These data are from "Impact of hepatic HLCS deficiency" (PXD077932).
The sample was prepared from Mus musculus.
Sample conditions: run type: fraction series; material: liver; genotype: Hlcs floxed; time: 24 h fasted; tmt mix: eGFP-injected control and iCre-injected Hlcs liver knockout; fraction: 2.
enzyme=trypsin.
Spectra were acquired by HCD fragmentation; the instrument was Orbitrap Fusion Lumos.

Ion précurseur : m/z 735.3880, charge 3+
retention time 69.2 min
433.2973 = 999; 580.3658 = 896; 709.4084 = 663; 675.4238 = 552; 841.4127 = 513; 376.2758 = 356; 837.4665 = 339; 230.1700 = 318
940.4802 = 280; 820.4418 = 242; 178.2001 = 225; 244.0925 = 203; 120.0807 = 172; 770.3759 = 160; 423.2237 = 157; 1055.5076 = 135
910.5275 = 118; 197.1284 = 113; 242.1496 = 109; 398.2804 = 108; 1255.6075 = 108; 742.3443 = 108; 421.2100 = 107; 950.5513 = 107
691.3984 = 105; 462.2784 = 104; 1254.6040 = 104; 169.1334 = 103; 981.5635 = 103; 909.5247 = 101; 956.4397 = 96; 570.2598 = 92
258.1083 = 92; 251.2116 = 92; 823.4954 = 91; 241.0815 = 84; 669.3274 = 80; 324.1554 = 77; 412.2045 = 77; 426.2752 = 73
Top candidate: VPPEVM(ox)TAVDQALQEFGK(tmt) (prob. 98%)
Modifications: oxidation on M6 and a TMT 6/10/11-plex tag on K18; Theoretical neutral mass: 2203.1398 Da; Intensity explained: 76%; Backbone bonds with an ion: 13 of 17; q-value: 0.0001; Protein: Peroxisomal 2,4-dienoyl-CoA reductase [(3E)-enoyl-CoA-producing] (Decr2, Q9WV68); Residues: 89-106; Precursor neutral mass: 2203.142 Da; Order taken from the database: V1-P2, P3-E4, V5-M6, Q11-A12
Interpreted peaks:
376.2758	y_1 +K(tmt)
433.2973	y_2 +G
580.3658	y_3 +F
709.4084	y_4 +E
837.4665	y_5 +Q
950.5513	y_6 +L
197.1284	b_2 +VP
423.2237	b_4 +PE
669.3274	b_6 +VM(ox)
770.3759	b_7 +T
841.4127	b_8 +A
940.4802	b_9 +V
1055.5076	b_10 +D
1254.6040	b_12 +QA
691.3984	y_4-H2O
820.4418	y_5-NH3
169.1334	a_2
242.1496	LQ internal
244.0925	DQ internal
258.1083	QE internal
324.1554	PPE internal
570.2598	PPEVM(ox) internal
120.0807	imm(F)
230.1700	tag ion
1255.6075	b_12 isotope